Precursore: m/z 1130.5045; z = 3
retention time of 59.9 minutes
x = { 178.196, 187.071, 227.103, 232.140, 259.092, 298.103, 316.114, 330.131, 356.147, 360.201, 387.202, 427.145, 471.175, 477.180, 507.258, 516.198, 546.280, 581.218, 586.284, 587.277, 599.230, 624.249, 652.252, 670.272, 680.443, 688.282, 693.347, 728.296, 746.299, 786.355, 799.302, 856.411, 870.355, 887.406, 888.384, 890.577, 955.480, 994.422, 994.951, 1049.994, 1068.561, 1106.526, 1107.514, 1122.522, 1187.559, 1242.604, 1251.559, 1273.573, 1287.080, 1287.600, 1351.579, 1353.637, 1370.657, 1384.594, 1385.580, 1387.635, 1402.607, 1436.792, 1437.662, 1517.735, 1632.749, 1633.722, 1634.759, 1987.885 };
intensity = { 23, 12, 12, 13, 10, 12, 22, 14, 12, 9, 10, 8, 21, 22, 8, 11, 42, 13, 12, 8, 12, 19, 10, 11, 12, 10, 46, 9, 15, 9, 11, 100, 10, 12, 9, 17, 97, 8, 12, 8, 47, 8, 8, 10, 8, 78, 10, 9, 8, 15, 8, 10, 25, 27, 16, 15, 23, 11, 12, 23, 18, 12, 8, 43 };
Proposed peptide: EGEEATAEAEEKQPEEDFQC(+71.04)IVYFWQGR
Confidence: medium, 75%
Precursor neutral mass: 3388.492 Da
Matched peaks: 187.07 b2+; 227.10 PE internal; 232.14 y2+; 259.09 EE internal; 298.10 b3-H2O+; 316.11 b3+; 330.13 EEA internal; 356.15 PEE internal; 360.20 y3+; 427.15 b4-H2O+; 471.18 PEED internal; 516.20 b5+; 546.28 y4+; 599.23 b6-H2O+; 670.27 b7-H2O+; 688.28 b7+; 693.35 y5+; 746.30 PEEDFQ internal; 799.30 b8-H2O+; 856.41 y6+; 870.36 b9-H2O+; 955.48 y7+; 1068.56 y8+; 1122.52 y17++; 1242.60 y9+; 1251.56 y19++; 1287.08 y20++; 1353.64 y10-NH3+; 1370.66 y10+; 1384.59 b13-H2O+; 1385.58 b13-NH3+; 1402.61 b13+; 1437.66 y23++; 1517.74 y11+; 1632.75 y12+; 1987.89 y15+

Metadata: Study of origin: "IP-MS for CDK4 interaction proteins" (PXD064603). The sample under study is from Homo sapiens. Proteins were digested with trypsin. The instrument was Orbitrap Fusion Lumos, and the fragmentation method was HCD.